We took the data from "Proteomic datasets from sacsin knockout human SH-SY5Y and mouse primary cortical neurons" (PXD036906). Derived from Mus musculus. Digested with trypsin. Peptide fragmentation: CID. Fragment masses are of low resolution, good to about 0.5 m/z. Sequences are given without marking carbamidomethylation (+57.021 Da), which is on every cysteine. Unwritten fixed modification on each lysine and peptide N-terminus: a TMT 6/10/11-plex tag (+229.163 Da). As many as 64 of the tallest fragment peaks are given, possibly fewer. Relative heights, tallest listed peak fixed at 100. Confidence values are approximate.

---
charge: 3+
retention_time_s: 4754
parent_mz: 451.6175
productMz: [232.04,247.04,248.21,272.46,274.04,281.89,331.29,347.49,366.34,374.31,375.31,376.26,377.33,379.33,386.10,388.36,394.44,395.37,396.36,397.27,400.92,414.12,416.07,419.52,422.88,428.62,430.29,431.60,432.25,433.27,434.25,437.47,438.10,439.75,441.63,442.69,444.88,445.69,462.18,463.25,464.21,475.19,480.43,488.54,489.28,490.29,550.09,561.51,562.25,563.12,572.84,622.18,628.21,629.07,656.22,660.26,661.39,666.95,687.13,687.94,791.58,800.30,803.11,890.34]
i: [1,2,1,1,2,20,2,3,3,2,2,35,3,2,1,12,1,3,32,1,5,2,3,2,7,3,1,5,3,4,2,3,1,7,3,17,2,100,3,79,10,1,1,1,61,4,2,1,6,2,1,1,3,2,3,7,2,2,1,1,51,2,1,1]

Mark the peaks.
281.89: y3++
376.26: y1
377.33: y1 isotope
396.36: b5++
432.25: y6++
463.25: y2
464.21: y2 isotope
489.28: b7++
562.25: y3
563.12: y3 isotope
660.26: b4
661.39: b4 isotope
791.58: b5

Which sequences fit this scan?
LFIGMVSK (0.99)

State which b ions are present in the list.
b4, b5 and b7.

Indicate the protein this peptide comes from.
CUGBP Elav-like family member 2 (Celf2, Q9Z0H4), residues 134 to 141.

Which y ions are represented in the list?
y1, y2, y3 and y6.